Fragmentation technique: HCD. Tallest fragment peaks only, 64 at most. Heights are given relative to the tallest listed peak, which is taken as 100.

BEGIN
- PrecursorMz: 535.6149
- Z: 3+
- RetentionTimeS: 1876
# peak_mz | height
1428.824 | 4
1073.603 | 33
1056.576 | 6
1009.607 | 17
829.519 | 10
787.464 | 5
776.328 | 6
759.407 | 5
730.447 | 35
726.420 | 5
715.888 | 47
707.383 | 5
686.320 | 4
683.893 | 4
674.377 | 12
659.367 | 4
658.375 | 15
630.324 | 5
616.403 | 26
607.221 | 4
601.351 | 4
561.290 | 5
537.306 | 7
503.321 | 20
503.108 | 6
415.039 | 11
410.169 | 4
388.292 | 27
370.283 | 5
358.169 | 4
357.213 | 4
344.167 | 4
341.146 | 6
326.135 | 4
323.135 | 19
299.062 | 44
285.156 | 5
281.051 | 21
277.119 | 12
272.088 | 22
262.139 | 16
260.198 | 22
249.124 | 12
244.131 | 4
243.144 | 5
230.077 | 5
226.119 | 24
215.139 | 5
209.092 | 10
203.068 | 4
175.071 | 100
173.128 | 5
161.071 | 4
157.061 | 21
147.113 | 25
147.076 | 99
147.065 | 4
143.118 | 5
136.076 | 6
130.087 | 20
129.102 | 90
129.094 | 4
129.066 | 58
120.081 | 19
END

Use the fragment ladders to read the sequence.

A neutral mass of 1603.823 Da follows from the precursor at m/z 535.6149 with charge 3+.

y ions read from the C-terminal end; the starting point is water plus a proton (19.018):
y1 147.113: +128.095 = K
y2 260.198: +113.085 = L/I
y3 388.292: +128.094 = K
y4 503.321: +115.029 = D
y5 616.403: +113.082 = L/I
y6 730.447: +114.044 = N
y7 829.519: +99.072 = V
y9 1073.603: +244.084 = a gap (could be D + E, or M(+15.99) + P, in either order)
From the last y ion to the intact peptide (MH+): 531.23 = unidentified residues

From the N-terminus, the b series, with one proton (1.007) as its origin:
b2 175.071: +174.064 = possibly S + S
b(n) 776.328: +601.257 = unidentified residues

Joining the ladders at b 175.071 and y 1073.603: 357.16 = unidentified residues

Putting the steps together: {174.064}{357.16}{244.084}VNLDKLK. This is not a full sequence. I and L are not distinguished.

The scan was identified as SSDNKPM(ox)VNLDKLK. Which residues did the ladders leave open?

The gap of 174.064 is SS, calculated 174.064.
The gap of 357.16 is DNK, calculated 357.165.
The gap of 244.084 is PM(ox), calculated 244.088.
The whole peptide comes to 1603.824 Da, against 1603.823 measured.

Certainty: secure, 99%
Fragment assignments: 175.071 b2, 147.076 a2, 129.102 y1-H2O, 715.888 y12^2, 730.447 y6, 1073.603 y9, 388.292 y3, 616.403 y5, 147.113 y1, 260.198 y2, 272.088 b3-H2O, 157.061 b2-H2O, 503.321 y4, 130.087 y1-NH3, 1009.607 y9-CH4SO, 658.375 y11^2, 829.519 y7, 537.306 y9^2, 776.328 b7, 1056.576 y9-NH3, 759.407 y13^2, 370.283 y3-H2O, 707.383 y12-NH3^2, 230.077 internal DN, 243.144 internal NK, 686.320 internal PM(ox)VNLD, 344.167 internal PM(ox)V, 683.893 y12-CH4SO^2, 244.131 internal DK, 601.351 y10^2, 357.213 y6-NH3^2, 203.068 internal SD